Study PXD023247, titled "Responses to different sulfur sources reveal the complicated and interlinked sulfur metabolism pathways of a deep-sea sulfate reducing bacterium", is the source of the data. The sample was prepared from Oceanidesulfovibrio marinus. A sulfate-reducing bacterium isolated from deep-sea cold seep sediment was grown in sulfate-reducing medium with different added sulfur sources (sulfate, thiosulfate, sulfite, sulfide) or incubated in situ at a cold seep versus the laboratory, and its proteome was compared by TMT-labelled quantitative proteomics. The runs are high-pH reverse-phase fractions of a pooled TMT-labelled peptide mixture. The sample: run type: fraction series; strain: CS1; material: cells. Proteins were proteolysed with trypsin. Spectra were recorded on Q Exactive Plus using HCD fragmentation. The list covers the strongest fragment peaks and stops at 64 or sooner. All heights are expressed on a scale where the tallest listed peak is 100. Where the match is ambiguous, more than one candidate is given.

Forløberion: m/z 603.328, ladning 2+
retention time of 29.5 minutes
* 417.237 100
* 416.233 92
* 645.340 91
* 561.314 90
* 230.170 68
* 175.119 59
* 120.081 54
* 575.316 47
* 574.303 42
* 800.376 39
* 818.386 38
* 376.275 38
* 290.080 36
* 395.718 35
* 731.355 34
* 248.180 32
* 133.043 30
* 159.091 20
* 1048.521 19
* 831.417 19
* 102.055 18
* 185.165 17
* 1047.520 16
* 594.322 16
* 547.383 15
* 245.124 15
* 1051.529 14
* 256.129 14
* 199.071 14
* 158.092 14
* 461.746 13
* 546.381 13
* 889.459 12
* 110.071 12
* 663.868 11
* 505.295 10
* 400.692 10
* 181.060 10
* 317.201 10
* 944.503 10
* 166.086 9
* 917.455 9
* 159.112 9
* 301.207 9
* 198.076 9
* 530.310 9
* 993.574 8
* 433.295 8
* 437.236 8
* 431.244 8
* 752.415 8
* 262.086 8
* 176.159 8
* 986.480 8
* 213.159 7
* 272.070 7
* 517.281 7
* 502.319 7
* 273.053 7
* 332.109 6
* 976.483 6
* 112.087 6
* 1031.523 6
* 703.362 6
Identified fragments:
| m/z | ion |
|---|---|
| 175.119 | y1 +R |
| 561.314 | y4 +WLS |
| 889.459 | y7 +NVD |
| 317.201 | b1 +(tmt)-S |
| 431.244 | b2 +N |
| 530.310 | b3 +V |
| 645.340 | b4 +D |
| 831.417 | b5 +W |
| 944.503 | b6 +L |
| 158.092 | y1-NH3 |
| 245.124 | y2-NH3 |
| 502.319 | a3 |
| 594.322 | precursor-H2O 2+ |
| 112.087 | Imm-R-NH3 |
| 159.091 | Imm-W |
| 230.170 | whole tag |
Proposed peptide: (tmt)-SNVDWLSR
P(correct): 99%
Calculated monoisotopic mass: 1204.6403 Da
Intensity explained: 32%
Bonds covered: 7 of 7
Source protein: Protein translocase subunit SecY (secY, A0A6P1ZH25)
Protein positions: 293-300
Protein's organism: Oceanidesulfovibrio marinus
Precursor neutral mass: 1204.641 Da
Termini: one end was not made by the enzyme
Order taken from the database: none